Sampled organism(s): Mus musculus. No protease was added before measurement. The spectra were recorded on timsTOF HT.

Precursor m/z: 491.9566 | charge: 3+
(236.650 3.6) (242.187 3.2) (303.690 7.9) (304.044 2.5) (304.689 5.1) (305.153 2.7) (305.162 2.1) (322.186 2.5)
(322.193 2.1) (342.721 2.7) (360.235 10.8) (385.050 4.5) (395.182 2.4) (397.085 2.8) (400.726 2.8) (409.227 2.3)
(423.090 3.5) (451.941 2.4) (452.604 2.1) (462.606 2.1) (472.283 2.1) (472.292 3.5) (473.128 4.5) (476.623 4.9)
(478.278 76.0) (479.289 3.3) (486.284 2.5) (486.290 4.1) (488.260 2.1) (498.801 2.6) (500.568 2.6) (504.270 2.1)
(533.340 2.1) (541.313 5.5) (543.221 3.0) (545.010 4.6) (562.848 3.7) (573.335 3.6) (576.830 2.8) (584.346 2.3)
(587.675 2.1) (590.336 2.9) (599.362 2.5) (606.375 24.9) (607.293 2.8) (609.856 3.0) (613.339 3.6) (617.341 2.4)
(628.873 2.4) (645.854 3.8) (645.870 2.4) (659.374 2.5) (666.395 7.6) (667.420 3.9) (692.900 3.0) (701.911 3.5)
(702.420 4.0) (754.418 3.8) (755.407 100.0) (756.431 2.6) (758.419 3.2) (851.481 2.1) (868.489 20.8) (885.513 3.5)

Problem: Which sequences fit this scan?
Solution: AAIREVDIKGVFR - 99%

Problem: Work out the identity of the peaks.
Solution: 755.407 -> b7 | 478.278 -> y4 | 606.375 -> y5 | 868.489 -> b8 | 360.235 -> y6²⁺ | 303.690 -> y5²⁺ | 666.395 -> y11²⁺ | 541.313 -> b5 | 702.420 -> y6-NH3 | 701.911 -> y12²⁺ | 242.187 -> internal-IK | 609.856 -> y10²⁺ | 692.900 -> y12-H2O²⁺ | 576.830 -> b11²⁺ | 498.801 -> b9²⁺ | 486.284 -> precursor-NH3³⁺ | 322.186 -> y2 | 409.227 -> y7-NH3²⁺ | 305.162 -> y2-NH3